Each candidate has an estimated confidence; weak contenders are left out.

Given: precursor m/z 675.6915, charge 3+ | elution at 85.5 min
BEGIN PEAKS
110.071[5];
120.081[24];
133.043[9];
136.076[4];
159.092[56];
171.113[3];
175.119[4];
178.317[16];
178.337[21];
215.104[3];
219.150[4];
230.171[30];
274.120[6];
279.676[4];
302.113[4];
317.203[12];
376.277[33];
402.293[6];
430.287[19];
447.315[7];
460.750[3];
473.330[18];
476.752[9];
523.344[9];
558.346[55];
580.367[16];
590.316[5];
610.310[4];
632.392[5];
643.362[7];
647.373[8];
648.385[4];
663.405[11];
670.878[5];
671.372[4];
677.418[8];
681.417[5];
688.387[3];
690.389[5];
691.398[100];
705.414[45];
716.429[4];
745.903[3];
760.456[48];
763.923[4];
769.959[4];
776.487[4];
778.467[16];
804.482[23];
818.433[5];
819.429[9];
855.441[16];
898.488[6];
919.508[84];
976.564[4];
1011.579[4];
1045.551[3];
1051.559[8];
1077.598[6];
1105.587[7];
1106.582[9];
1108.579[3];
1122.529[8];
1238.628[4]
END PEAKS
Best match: (tmt)-SIQFVDWC(cam)PT(-h2o)GFK(tmt) - likely
Precursor neutral mass: 2024.053 Da
Peak labels: immonium F = 120.081, immonium C(cam) = 133.043, immonium W = 159.092, int VD = 215.104, tag ion = 230.171, int DW-CO = 274.120, int DW = 302.113, b1+ = 317.203, y1+ = 376.277, a2+ = 402.293, b2+ = 430.287, y6++ = 460.750, y2+ = 523.344, b3+ = 558.346, y3+ = 580.367, y4+ = 663.405, a4+ = 677.418, b4-NH3+ = 688.387, b4+ = 705.414, y5+ = 760.456, a5+ = 776.487, b5+ = 804.482, b6+ = 919.508, a7+ = 1077.598, b7+ = 1105.587, b7+ 13C = 1106.582

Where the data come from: The sample material stems from Homo sapiens. Conditions of this sample: material: cultured cells. Protease used: trypsin. Recorded with HCD fragmentation (instrument: Orbitrap Fusion Lumos).